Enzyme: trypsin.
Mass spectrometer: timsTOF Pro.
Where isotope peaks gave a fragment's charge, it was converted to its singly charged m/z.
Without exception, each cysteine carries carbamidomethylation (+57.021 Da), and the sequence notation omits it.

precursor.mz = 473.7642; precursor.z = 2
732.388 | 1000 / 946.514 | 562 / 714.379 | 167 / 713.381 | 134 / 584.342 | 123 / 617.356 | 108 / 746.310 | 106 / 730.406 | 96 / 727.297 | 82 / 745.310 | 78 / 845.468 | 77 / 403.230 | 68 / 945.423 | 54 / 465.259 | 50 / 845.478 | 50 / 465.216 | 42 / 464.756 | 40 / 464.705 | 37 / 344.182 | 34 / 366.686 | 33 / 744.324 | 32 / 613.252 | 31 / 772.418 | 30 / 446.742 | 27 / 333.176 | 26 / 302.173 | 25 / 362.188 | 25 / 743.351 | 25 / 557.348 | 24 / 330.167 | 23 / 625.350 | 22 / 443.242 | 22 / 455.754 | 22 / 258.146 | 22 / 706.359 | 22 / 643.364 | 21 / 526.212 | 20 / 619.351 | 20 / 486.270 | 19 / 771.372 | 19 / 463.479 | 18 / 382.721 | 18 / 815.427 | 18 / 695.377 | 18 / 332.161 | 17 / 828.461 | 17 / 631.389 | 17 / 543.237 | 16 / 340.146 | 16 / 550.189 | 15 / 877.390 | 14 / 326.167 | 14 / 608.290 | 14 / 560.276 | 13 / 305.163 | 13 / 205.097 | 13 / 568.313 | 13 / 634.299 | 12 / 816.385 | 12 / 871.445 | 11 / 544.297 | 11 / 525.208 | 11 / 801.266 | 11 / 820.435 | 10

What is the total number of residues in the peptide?
7 residues in total.

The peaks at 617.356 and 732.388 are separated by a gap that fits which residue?
Measured gap 115.032 versus residue mass 115.027: a match to aspartate (D).

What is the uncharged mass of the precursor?
Neutral mass = 2 × (m/z − 1.00728) = 945.514 Da.

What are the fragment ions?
[(403.230, "y3 +VER"), (617.356, "y4 +K(hib)"), (732.388, "y5 +D"), (845.478, "y6 +L"), (330.167, "b3 +TLD"), (544.297, "b4 +K(hib)"), (643.364, "b5 +V"), (772.418, "b6 +E"), (714.379, "y5-H2O"), (828.461, "y6-NH3"), (625.350, "b5-H2O"), (302.173, "a3"), (464.756, "p-H2O++"), (465.259, "p-NH3++"), (946.514, "p")]

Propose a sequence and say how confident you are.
{"TLDK(hib)VER": 0.90}

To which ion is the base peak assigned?
For m/z 732.388, the assignment is y5: the last 5 residues (DKVER), charge 1+.